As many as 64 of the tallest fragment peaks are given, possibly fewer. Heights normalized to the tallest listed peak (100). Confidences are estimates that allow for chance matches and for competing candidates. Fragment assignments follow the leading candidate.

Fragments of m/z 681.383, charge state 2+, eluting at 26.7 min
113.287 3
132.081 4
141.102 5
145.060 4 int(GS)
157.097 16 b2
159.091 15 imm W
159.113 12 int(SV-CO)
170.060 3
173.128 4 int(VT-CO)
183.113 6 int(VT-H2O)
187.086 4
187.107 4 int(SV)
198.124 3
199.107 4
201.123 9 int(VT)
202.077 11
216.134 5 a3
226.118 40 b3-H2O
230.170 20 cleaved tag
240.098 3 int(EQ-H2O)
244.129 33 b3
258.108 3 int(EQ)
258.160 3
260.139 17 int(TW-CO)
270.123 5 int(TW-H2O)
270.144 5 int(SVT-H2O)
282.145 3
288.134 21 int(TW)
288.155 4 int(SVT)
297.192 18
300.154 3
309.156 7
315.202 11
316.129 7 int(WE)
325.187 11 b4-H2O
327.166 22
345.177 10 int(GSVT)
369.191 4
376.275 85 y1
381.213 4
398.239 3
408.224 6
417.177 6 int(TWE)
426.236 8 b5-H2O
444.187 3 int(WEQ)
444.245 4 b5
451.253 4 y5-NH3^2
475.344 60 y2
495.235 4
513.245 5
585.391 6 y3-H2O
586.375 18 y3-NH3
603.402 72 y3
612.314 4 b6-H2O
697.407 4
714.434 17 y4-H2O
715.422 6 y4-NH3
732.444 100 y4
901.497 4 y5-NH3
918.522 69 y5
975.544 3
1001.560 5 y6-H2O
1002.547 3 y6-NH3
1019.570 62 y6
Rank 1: VGSVTWEQVK[TMT6plex] (prob. 0.99)
PTMs: a TMT 6/10/11-plex tag on K10
Elemental formula: C59[13C]4H101N14[15N]O18
Share of listed intensity explained: 85%
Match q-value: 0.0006
Measured neutral mass: 1360.751 Da
Stretches of unproven order: V1-G2

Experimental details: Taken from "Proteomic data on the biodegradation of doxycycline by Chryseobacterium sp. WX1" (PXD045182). Source species: Chryseobacterium sp. P567. Sample conditions: strain: WX1; material: cells; time: 24 h; medium: doxycycline degradation medium. Proteins were cut into peptides with trypsin. The measurements used Orbitrap Exploris 480 as the mass spectrometer and HCD for fragmentation.